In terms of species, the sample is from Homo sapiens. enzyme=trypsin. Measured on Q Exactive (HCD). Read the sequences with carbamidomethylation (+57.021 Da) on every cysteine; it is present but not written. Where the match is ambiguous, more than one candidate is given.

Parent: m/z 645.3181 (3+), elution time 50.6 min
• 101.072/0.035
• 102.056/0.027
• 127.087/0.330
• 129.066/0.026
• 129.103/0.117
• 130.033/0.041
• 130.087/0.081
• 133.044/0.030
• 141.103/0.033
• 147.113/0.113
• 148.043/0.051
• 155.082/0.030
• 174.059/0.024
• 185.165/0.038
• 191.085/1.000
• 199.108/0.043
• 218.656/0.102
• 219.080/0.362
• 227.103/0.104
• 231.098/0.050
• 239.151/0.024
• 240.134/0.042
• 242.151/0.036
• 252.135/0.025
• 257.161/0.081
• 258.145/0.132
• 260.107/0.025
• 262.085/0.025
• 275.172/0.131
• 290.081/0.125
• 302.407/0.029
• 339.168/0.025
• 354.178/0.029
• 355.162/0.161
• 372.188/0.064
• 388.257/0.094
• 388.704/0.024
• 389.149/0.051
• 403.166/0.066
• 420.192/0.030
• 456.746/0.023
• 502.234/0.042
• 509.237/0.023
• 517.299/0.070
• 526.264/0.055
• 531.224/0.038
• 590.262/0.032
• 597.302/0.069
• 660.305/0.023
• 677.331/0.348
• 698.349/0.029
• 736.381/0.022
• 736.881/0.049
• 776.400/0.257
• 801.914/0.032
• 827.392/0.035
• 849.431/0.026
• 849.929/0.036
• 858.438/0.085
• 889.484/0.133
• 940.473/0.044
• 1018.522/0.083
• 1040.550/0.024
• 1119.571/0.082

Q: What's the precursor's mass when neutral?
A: The value is 1932.932 Da, the product of (m/z − 1.00728) and 3.

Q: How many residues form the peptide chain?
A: 15 residues in total.

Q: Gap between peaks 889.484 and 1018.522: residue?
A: The spacing of 129.038 matches glutamate (E), whose residue mass is 129.043.

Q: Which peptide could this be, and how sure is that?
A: M(ox)APEQK(gg)TELVCELQK
Match confidence: near certain

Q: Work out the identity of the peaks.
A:
ion	m/z
y(1)	147.113
y(2)	275.172
y(3)	388.257
y(4)	517.299
y(5)	677.331
y(5)++	339.168
y(6)	776.400
y(6)++	388.704
y(7)	889.484
y(8)	1018.522
y(9)	1119.571
y(13)++	858.438
b(2)	219.080
y(1)-H2O	129.103
y(1)-NH3	130.087
y(2)-H2O	257.161
y(2)-NH3	258.145
y(5)-NH3	660.305
y(11)-H2O++	736.381
y(11)-NH3++	736.881
y(13)-H2O++	849.431
y(13)-NH3++	849.929
b(2)-CH4SO	155.082
b(3)-CH4SO	252.135
b(5)-CH4SO	509.237
a(2)	191.085
int(PE-CO)	199.108
int(PE)	227.103
int(TE)	231.098
int(LQ)	242.151
int(VC)	260.107
int(CE-CO)	262.085
int(CE)	290.081
int(PEQ)	355.162
int(VCE)	389.149
int(CEL)	403.166
int(ELVC)	502.234
int(CELQ)	531.224
int(PEQK(gg))	597.302
int(PEQK(gg)T)	698.349
int(PEQK(gg)TE)	827.392
immonium Q	101.072
immonium E	102.056
immonium C(cam)	133.044

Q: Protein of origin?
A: Polyamine-transporting ATPase 13A2 (ATP13A2, Q9NQ11), residues 854 to 868.

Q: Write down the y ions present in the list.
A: y1, y2, y3, y4, y5, y6, y7, y8, y9 and y13.